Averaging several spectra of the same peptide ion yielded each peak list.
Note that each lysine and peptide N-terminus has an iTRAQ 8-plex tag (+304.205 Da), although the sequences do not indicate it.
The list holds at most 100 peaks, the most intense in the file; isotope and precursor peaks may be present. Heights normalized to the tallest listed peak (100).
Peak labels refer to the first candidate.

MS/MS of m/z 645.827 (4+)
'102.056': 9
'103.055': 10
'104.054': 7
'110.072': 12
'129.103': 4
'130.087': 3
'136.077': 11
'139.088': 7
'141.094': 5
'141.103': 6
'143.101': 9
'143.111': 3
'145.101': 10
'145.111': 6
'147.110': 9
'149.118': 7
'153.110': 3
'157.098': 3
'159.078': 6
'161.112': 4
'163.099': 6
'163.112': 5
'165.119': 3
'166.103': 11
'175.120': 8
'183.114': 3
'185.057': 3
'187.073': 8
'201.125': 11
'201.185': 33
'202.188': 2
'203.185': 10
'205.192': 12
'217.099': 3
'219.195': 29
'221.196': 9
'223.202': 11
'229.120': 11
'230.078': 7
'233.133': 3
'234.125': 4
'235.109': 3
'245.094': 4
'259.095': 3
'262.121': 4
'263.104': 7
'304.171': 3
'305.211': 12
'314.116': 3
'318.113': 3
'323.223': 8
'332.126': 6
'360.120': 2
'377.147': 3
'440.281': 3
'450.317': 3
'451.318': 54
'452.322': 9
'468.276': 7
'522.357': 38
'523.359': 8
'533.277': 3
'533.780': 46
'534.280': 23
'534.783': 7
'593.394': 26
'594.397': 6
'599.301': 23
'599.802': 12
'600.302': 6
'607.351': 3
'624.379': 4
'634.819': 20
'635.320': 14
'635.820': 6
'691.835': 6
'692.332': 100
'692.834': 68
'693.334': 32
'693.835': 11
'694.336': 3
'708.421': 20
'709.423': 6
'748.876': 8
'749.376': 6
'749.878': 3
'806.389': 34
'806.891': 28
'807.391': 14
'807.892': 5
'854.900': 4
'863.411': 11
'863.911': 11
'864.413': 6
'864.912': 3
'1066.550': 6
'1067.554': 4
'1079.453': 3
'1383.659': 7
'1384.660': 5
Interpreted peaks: y1 +K (451.318), y2 +A (522.357), y3 +A (593.394), y4 +D (708.421), b1 +Y (468.276), b2 +R (624.379), b6 (1066.550), b6^2+ (533.780), b7^2+ +M (599.301), b8^2+ +A (634.819), b9 +D (1383.659), b9^2+ (692.332), b10^2+ +L (748.876), b11^2+ +D (806.389), b12^2+ +N (863.411), b2-17 (607.351), b12-17^2+ (854.900), a1 (440.281), int. AD-28 (159.078), int. AD (187.073), int. DL-28 (201.125), int. DL (229.120), int. DN (230.078), int. NF-28 (234.125), int. FD-28 (235.109), int. NF (262.121), int. FD (263.104), int. DMA (318.113), int. DNF (377.147), imm E (102.056), imm M (104.054), imm Y (136.077), tag ion (305.211), y1 isotope (452.322), y2 isotope (523.359), b6^2+ isotope (534.280), b6^2+ 2nd isotope (534.783), y3 isotope (594.397), b7^2+ isotope (599.802), b7^2+ 2nd isotope (600.302), b8^2+ isotope (635.320), b8^2+ 2nd isotope (635.820), b9^2+ isotope (692.834), b9^2+ 2nd isotope (693.334), b9^2+ 3rd isotope (693.835), y4 isotope (709.423), b10^2+ isotope (749.376), b10^2+ 2nd isotope (749.878), b11^2+ isotope (806.891), b11^2+ 2nd isotope (807.391), b11^2+ 3rd isotope (807.892), b12^2+ isotope (863.911), b12^2+ 2nd isotope (864.413), b12^2+ 3rd isotope (864.912), b6 isotope (1067.554), b9 isotope (1384.660)
Putative peptide: YRPETDMADLDNFDAAK
Match probability: 99%
Mods: only the fixed ones; Monoisotopic mass: 2579.2787 Da; Cleavages seen: 13 of 16; Protein match: Lysine--tRNA ligase, heat inducible (lysU, P0A8N5); Organism: Escherichia coli

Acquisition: Species: Escherichia coli. Fragmentation was carried out by HCD.